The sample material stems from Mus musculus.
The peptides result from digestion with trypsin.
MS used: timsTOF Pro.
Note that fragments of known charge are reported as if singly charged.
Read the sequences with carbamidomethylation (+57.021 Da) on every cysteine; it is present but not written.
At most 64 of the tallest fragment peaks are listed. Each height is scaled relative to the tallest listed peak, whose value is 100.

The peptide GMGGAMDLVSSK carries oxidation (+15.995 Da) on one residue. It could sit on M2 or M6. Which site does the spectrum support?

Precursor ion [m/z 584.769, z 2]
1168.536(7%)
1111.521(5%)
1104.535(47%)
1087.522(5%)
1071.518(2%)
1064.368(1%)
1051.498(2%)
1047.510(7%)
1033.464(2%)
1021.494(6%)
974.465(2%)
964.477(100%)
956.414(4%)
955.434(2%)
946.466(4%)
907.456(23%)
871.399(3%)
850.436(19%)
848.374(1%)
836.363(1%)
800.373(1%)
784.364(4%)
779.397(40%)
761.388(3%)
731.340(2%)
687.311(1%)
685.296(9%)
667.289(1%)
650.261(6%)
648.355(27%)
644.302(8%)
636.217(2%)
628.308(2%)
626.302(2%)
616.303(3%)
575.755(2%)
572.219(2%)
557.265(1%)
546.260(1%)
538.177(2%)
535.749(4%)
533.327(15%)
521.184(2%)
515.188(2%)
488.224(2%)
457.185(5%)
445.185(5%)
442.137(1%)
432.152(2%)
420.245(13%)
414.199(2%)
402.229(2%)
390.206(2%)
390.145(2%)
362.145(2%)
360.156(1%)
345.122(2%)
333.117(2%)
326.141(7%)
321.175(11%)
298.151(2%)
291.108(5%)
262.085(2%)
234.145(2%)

Result: site M2, GM(+15.99)GGAMDLVSSK. y7 at 779.397, y9 at 907.456 and y10 at 964.477 can be matched with the modification on M2, but not with it on M6.

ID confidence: near certain
What each peak is: 234.145 y2, 262.085 b3, 321.175 y3, 390.145 b5, 390.206 y7²⁺, 402.229 y4-H2O, 420.245 y4, 457.185 b6-CH4SO, 521.184 b6, 533.327 y5, 636.217 b7, 648.355 y6, 685.296 b8-CH4SO, 761.388 y7-H2O, 779.397 y7, 784.364 b9-CH4SO, 848.374 b9, 850.436 y8, 871.399 b10-CH4SO, 907.456 y9, 946.466 y10-H2O, 964.477 y10, 1047.510 y11-CH4SO, 1111.521 y11, 1168.536 prec